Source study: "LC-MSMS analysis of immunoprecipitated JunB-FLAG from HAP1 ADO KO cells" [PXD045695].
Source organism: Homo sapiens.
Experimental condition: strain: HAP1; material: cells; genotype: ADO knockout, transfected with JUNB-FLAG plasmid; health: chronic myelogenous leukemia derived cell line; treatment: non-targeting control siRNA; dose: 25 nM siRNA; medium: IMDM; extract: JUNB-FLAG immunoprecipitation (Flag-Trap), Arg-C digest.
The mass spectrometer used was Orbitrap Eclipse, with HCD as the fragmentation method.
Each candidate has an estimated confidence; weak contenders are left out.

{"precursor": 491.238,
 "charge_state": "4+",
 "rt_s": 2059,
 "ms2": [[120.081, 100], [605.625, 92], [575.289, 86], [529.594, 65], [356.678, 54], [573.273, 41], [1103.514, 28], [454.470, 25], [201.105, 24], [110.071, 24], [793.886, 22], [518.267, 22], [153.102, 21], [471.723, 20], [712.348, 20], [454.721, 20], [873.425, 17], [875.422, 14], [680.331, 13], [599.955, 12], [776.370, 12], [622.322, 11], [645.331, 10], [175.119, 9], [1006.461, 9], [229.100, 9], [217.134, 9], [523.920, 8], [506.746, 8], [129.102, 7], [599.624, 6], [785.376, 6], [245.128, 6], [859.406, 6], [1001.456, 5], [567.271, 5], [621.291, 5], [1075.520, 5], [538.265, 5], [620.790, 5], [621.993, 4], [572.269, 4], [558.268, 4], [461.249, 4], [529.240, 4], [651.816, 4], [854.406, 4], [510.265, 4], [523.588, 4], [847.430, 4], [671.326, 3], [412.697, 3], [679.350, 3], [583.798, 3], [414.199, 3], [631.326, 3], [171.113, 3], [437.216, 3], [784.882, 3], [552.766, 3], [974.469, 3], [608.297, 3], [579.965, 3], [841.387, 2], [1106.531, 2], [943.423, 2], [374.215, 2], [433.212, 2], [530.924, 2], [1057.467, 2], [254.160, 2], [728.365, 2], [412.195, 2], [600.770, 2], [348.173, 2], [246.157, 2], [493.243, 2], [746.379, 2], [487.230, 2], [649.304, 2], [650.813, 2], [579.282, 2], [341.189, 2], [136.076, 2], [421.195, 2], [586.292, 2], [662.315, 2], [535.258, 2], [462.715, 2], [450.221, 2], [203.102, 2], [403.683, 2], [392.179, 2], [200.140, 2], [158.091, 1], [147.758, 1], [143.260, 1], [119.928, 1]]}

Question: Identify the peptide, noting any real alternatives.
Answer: FPMPRYIDTEHGGSQAR [99%]

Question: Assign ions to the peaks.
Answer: 110.07 = imm H, 120.08 = imm F, 136.08 = imm Y, 158.09 = y_1-NH3, 175.12 = y_1, 201.11 = internal PM-CO, 217.13 = a_2, 229.10 = internal PM, 245.13 = b_2, 246.16 = y_2, 254.16 = internal PR, 348.17 = a_3, 356.68 = y_7++, 374.22 = y_3, 392.18 = internal YID, 412.20 = y_8-H2O++, 421.20 = y_8++, 454.47 = y_16++++, 454.72 = y_16++++ isotope, 461.25 = y_4, 462.72 = y_9-H2O++, 471.72 = y_9++, 518.27 = y_5, 529.24 = y_10++, 529.59 = y_14+++, 552.77 = b_9-NH3++, 558.27 = y_6-NH3, 573.27 = y_15+++, 575.29 = y_6, 605.63 = y_16+++, 645.33 = internal PRYID, 712.35 = y_7, 746.38 = internal PRYIDT, 784.88 = y_14-H2O++, 785.38 = y_14-NH3++, 793.89 = y_14++, 841.39 = y_8, 859.41 = y_15++, 1057.47 = y_10